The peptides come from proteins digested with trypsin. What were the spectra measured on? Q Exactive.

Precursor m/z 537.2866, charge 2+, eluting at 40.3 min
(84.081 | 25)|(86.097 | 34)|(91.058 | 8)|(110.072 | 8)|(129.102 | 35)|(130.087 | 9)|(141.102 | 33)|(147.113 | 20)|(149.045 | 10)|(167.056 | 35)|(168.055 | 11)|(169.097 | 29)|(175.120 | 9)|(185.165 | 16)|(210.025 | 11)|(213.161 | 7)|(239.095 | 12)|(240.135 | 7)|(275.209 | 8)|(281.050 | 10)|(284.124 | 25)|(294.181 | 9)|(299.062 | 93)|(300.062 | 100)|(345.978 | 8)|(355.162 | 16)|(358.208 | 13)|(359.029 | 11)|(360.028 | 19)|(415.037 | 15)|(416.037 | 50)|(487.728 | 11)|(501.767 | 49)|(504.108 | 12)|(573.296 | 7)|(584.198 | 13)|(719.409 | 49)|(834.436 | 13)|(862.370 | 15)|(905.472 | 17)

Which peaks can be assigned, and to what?
147.11 [y1 +K] | 275.21 [y2 +K] | 719.41 [y6] | 834.44 [y7 +D] | 905.47 [y8 +A] | 501.77 [y9(2+) +P] | 169.10 [b2 +AP] | 240.14 [b3 +A] | 355.16 [b4 +D] | 129.10 [y1-H2O] | 130.09 [y1-NH3] | 141.10 [a2] | 284.12 [internal PAD] | 84.08 [imm K-NH3]

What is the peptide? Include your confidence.
APADPEAFKK, very strong, 99%

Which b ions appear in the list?
b2, b3 and b4.

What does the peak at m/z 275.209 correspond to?
m/z: 275.209 | Ion: y2 | Description: the last 2 residues (KK), charge 1+

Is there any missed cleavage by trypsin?
1 altogether: after K9.